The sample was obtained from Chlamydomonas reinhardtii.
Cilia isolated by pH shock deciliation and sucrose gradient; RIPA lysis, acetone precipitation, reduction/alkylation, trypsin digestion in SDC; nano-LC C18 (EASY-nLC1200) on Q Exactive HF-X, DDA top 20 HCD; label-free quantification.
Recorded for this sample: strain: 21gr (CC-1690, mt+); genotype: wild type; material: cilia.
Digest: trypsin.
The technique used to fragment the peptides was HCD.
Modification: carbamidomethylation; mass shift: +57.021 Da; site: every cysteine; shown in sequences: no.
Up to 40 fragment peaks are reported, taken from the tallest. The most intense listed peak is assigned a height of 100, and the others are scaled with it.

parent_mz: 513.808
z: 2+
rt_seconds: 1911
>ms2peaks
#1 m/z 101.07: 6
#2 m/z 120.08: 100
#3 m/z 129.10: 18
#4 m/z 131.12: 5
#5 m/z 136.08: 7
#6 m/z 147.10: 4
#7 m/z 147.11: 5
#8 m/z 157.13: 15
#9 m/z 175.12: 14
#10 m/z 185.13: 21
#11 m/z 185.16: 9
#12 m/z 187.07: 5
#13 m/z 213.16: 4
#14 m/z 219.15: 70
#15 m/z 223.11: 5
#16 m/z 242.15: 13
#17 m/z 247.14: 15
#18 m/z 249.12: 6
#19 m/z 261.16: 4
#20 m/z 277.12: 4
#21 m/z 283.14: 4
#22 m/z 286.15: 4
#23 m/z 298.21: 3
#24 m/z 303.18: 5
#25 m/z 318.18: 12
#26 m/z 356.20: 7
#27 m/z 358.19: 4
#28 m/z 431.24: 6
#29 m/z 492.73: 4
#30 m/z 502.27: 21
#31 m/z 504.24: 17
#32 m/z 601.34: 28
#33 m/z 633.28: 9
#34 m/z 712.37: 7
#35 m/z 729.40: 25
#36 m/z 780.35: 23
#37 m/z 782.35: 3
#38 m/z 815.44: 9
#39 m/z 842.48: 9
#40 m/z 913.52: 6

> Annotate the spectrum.
y1+ +R 175.12
y2+ +Q 303.18
y3+ +Q 431.24
y4+ +A 502.27
y5+ +V 601.34
y6+ +Q 729.40
y7+ +I 842.48
y8+ +A 913.52
b2+ +LA 185.13
b3+ +I 298.21
y2-NH3+ 286.15
y6-NH3+ 712.37
a2+ 157.13
immonium Q 101.07

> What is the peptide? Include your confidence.
LAIQVAQQR (99%)
Probable second peptide in the scan: FVFEGEGNK (2+, m/z 513.75): y1+ 147.11, b2+ 247.14, y2+ 261.16, y3+ 318.18, y5+ 504.24, y6+ 633.28, y7+ 780.35